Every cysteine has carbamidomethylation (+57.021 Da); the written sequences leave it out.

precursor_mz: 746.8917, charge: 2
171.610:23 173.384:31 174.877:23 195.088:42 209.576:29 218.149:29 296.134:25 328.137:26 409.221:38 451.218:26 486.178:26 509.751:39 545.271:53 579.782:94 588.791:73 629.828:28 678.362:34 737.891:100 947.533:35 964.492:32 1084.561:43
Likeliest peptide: HGTIHETEIASVAK (near certain, 99%)
PTMs: none; Chemical formula: C64H105N19O22; Monoisotopic mass: 1491.7682 Da; Precursor error: +0.5 ppm; Intensity explained: 67%; Backbone bonds with an ion: 8 of 13; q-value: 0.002; Protein: D-alanyl-D-alanine carboxypeptidase (FEAC_08450, A0A0D8FWD0); Species: Ferrimicrobium acidiphilum; Precursor neutral mass: 1491.769 Da; Cleavage: one end was not made by the enzyme; Order not fixed by the main ion series: H5-I9, A13-K14
Annotated peaks: 195.09 (b2), 218.15 (y2), 296.13 (b3), 409.22 (b4), 509.75 (b9^2+), 545.27 (b10^2+), 579.78 (b11-H2O^2+), 588.79 (b11^2+), 678.36 (y13^2+), 737.89 (parent-H2O^2+), 1084.56 (y10)

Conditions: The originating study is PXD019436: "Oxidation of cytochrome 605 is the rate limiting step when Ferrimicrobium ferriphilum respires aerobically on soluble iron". The sample was prepared from Ferrimicrobium acidiphilum DSM 19497. The sample: strain: DSM 19497; material: cells. Proteins were digested with trypsin. Note that the data were acquired on Orbitrap Fusion with HCD fragmentation.